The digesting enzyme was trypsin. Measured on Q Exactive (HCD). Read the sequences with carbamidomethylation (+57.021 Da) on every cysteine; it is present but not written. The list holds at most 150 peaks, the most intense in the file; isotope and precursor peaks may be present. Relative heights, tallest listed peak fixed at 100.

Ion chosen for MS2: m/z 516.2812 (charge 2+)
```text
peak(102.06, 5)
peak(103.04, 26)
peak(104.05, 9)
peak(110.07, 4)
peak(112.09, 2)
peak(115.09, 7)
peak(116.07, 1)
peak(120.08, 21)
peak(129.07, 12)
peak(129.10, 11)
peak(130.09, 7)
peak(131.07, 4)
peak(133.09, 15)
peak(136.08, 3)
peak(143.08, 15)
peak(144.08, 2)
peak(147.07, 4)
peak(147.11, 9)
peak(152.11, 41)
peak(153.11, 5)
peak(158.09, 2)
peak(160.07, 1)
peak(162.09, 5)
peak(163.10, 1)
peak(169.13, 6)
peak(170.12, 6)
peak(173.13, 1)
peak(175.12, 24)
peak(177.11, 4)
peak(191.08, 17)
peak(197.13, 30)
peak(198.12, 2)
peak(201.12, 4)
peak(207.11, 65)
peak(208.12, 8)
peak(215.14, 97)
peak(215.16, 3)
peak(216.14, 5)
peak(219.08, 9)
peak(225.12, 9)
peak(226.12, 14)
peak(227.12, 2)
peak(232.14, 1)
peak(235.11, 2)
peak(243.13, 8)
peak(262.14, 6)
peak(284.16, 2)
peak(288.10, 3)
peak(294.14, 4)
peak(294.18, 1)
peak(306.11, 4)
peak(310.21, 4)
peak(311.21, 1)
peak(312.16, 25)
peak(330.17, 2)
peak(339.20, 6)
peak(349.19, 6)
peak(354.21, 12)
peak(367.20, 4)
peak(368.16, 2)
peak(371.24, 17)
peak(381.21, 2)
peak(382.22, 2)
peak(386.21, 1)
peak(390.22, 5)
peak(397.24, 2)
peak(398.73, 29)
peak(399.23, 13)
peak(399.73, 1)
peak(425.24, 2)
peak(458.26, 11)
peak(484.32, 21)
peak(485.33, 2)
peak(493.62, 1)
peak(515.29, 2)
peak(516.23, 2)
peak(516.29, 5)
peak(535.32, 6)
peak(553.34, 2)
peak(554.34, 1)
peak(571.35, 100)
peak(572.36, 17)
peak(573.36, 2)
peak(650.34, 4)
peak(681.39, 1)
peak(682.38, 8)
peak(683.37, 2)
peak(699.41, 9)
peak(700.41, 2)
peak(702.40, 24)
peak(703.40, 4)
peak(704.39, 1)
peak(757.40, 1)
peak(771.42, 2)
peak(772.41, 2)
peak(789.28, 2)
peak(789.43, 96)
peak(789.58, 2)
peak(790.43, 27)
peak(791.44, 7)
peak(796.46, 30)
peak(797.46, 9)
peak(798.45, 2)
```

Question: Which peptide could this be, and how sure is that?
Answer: EISMSIK(+68.03)R
How sure: 99%

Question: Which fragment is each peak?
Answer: 102.06: a1, 104.05: imm(M), 112.09: imm(R-NH3), 158.09: y1-NH3, 173.13: int(IS-CO), 175.12: y1, 191.08: int(SM-CO), 201.12: int(IS), 215.14: a2, 216.14: a2 iso1, 219.08: int(SM), 225.12: b2-H2O, 243.13: b2, 288.10: int(SMS-H2O), 306.11: int(SMS), 310.21: int(IK(+68.03)), 312.16: b3-H2O, 330.17: b3, 354.21: y2-NH3, 371.24: y2, 386.21: y6-H2O(2+), 397.24: int(SIK(+68.03)), 484.32: y3, 485.33: y3 iso1, 571.35: y4, 572.36: y4 iso1, 702.40: y5, 703.40: y5 iso1, 771.42: y6-H2O, 772.41: y6-NH3, 789.43: y6, 790.43: y6 iso1, 791.44: y6 iso2

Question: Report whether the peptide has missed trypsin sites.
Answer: The peptide contains none.